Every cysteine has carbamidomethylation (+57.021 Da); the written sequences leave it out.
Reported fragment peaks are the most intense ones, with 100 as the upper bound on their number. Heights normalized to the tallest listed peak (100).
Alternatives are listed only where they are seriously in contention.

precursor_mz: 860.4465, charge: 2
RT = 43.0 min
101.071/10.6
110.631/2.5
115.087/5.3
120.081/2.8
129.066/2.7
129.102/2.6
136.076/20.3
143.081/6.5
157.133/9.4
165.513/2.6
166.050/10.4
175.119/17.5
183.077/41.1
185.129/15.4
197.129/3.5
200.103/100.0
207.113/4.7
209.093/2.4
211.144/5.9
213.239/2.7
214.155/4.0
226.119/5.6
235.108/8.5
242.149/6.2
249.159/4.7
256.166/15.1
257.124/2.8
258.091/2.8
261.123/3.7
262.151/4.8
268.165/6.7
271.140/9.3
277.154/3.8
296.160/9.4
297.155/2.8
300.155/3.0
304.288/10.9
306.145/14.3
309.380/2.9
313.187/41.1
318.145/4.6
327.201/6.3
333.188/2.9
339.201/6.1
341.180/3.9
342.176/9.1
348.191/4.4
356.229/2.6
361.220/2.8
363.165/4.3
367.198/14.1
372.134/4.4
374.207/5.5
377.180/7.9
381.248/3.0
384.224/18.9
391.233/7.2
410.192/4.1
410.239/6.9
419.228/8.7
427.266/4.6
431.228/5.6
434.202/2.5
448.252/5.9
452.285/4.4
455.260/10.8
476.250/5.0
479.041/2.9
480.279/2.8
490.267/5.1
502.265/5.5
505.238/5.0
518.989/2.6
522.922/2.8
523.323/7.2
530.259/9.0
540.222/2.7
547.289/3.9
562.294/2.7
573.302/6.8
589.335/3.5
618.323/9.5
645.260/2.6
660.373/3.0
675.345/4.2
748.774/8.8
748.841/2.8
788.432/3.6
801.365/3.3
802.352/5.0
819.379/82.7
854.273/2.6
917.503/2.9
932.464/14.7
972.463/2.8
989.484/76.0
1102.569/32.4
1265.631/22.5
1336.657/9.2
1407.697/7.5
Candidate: AQIAAYLGLPCNSVSR - almost certain
PTMs: only the fixed ones
Molecular formula: C74H122N22O23S
Calculated monoisotopic mass: 1718.8774 Da
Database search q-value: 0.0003
Order not shown by the fragments: A1-Q2, P10-C11
Assigned peaks:
175.119 y1+
262.151 y2+
361.220 y3+
448.252 y4+
562.294 y5+
819.379 y7+
932.464 y8+
989.484 y9+
1102.569 y10+
1265.631 y11+
1336.657 y12+
1407.697 y13+
200.103 b2+
313.187 b3+
384.224 b4+
455.260 b5+
618.323 b6+
788.432 b8+
431.228 y4-NH3+
801.365 y7-H2O+
802.352 y7-NH3+
972.463 y9-NH3+
183.077 b2-NH3+
296.160 b3-NH3+
367.198 b4-NH3+
356.229 a4+
427.266 a5+
115.087 int AA-CO
143.081 int AA
157.133 int IA-CO
185.129 int IA
207.113 int AY-CO
211.144 int LP
214.155 int QI-CO
235.108 int AY
242.149 int QI
249.159 int YL-CO
256.166 int IAA
258.091 int PC
268.165 int GLP
277.154 int YL
306.145 int AAY
348.191 int AYL
372.134 int PCN
381.248 int LGLP
419.228 int IAAY
101.071 immonium Q
136.076 immonium Y

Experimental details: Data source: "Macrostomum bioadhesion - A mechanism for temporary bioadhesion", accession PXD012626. Sample from Macrostomum lignano. The sample: strain: DV1. The proteins had been digested by trypsin. Acquisition: HCD on Q Exactive.